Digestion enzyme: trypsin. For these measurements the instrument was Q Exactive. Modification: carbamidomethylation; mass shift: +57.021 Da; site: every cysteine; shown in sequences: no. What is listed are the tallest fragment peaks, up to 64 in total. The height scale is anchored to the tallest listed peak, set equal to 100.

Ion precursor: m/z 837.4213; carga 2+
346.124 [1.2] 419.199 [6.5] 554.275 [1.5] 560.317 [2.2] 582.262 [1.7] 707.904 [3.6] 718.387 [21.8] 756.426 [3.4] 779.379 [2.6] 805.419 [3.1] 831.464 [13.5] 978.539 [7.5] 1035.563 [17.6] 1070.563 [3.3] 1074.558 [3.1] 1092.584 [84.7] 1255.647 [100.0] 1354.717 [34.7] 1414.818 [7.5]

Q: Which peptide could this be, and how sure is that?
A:
1) TAM[Oxidation]VYGGFLGTSANLR (confident, 99%)

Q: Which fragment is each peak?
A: y5 (560.32); y7 (718.39); y8 (831.46); y9 (978.54); y10 (1035.56); y11 (1092.58); y12 (1255.65); y13 (1354.72); b4 (419.20); b5 (582.26); b8-CH4SO (779.38); prec-CH4SO²⁺ (805.42)